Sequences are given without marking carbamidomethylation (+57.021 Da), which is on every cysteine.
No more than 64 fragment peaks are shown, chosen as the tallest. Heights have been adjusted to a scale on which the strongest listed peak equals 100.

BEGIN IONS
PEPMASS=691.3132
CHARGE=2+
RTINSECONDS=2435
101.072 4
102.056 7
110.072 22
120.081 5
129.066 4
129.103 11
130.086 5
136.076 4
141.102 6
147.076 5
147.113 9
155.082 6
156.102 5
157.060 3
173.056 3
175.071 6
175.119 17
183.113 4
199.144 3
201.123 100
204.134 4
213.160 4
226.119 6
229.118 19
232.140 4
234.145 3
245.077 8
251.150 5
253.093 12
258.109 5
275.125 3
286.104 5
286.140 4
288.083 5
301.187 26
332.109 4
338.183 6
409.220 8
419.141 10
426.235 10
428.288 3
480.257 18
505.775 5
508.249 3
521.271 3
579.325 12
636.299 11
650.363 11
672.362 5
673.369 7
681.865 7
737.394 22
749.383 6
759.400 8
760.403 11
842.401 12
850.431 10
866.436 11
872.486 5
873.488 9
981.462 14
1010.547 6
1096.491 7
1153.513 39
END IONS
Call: DIGDDESAVAAYR - 0.99
Modifications: none; Chemical formula: C57H88N16O24; Calculated mass: 1380.6157 Da; Bonds covered: 11 of 12; From protein: Adventurous gliding motility protein AgmK (agmK, Q1D2V1); Species: Myxococcus xanthus
Interpreted peaks:
a2: 201.123
y11: 1153.513
y7: 737.394
b2: 229.118
y4: 480.257
y1: 175.119
y9: 981.462
y5: 579.325
y6: 650.363
y8: 866.436
internal-DE: 245.077
y3: 409.220
imm E: 102.056
y10: 1096.491
y2: 338.183
internal-GDD: 288.083
b3: 286.140
imm Y: 136.076
internal-DES: 332.109
internal-GD: 173.056
Further peaks fit a co-eluting peptide: SSEDITLDGYPGK/2 at m/z 691.33, with y1 147.113, b2 175.071, y2 204.134, y3 301.187, b4 419.141, y5 521.271, y6 636.299, y7 749.383, y8 850.431

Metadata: Taxon: Myxococcus xanthus DK 1622. Conditions of this sample: strain: DK1622 derivative. Protein cleavage by trypsin. Source instrument: Q Exactive.